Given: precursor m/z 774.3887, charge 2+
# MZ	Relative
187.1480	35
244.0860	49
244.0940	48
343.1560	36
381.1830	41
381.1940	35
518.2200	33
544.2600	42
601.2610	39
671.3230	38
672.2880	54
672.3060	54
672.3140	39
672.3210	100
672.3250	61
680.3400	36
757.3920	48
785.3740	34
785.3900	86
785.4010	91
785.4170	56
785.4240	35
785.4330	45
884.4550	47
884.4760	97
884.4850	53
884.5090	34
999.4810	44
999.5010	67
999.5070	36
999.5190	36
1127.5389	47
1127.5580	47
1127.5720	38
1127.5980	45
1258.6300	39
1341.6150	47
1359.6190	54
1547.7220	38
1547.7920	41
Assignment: AATHYGAIVDQMTLG - 99%
Mods: none | Matched intensity: 34% | Cleavages seen: 9 of 14 | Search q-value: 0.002 | Organism: Homo sapiens | Observed mass: 1546.763 Da | Residues the ladder does not order: A1-H4, M12-T13, L14-G15
Peak labels:
b8+ 785.39
b7+ 672.31
b13+ 1359.62
a8+ 757.39
b13-H2O+ 1341.62
b11+ 1127.54
b9+ 884.46
b10+ 999.48
b5+ 544.26
b4+ 381.18
b6+ 601.26
precursor+ 1547.72
b13-H2O++ 671.32
internal VDQ 343.16

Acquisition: This sample is of Homo sapiens origin. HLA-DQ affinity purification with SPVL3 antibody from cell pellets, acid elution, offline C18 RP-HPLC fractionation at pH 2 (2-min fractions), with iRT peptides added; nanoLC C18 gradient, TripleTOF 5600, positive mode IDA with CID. Sample details: run type: fraction series; strain: IHW09063; material: HLA-homozygous B lymphoblastoid cells; medium: RPMI with 15% fetal bovine serum and sodium pyruvate; extract: HLA-DQ-bound peptides (SPVL3 antibody affinity eluate); fraction: RP-HPLC fraction 22. The peptides went into the measurement without being digested by a protease. MS/MS acquired on TripleTOF 5600.